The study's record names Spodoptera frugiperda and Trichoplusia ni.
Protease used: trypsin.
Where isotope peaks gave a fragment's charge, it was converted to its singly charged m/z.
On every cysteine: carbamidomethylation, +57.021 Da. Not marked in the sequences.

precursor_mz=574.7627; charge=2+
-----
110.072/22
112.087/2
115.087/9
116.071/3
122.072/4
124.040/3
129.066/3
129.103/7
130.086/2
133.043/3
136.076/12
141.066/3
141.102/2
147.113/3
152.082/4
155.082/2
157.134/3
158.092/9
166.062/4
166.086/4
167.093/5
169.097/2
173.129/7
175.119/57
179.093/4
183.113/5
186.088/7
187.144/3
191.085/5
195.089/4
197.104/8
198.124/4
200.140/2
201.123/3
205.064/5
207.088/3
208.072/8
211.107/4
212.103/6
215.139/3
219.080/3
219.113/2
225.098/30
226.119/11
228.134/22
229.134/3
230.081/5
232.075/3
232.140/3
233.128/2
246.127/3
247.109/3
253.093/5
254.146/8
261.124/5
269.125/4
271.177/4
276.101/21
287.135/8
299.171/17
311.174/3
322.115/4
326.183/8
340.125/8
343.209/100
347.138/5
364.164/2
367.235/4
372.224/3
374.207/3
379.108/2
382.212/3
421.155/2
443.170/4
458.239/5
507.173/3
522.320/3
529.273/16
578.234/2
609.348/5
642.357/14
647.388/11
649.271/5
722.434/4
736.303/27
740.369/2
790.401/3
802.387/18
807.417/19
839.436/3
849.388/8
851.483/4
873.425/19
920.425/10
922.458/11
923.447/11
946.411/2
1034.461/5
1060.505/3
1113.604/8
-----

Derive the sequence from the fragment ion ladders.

The 2+ precursor ion, m/z 574.7627, has neutral mass 1147.511 Da.

The y series is read from the C-terminus and starts from water plus a proton (19.018):
y1 175.119: +156.101 = R
y3 343.209: +168.090 = possibly A + P
y4 458.239: +115.030 = D
y5 529.273: +71.034 = A
y6 642.357: +113.084 = L/I
y7 802.387: +160.030 = C(+57.02)
y8 873.425: +71.038 = A
Difference between MH+ and the last y ion: 275.09 = possibly M(+15.99) + Q

b ions read from the N-terminal end; the starting point is a proton (1.007):
b? 129.066: +128.059 = possibly Q, or A + G
b? 276.101: +147.035 = M(+15.99)
b? 347.138: +71.037 = A
b? 507.173: +160.035 = C(+57.02)

These singly charged ions give only part of the sequence: [128.059 Da]M(+15.99)ACLAD[168.090 Da]R. Read L as L or I.

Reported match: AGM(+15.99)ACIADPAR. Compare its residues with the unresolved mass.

The gap of 128.059 is AG, calculated 128.059.
The gap of 168.090 is PA, calculated 168.090.
The whole peptide comes to 1147.511 Da, against 1147.511 measured.

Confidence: 99%
Marked peaks: 175.119 (y1), 343.209 (y3), 458.239 (y4), 529.273 (y5), 642.357 (y6), 802.387 (y7), 873.425 (y8), 129.066 (b2), 276.101 (b3), 347.138 (b4), 507.173 (b5), 158.092 (y1-NH3), 326.183 (y3-NH3), 212.103 (b3-CH4SO), 443.170 (b5-CH4SO), 379.108 (int. M(+15.99)AC), 112.087 (imm(R-NH3)), 133.043 (imm(C(cam)))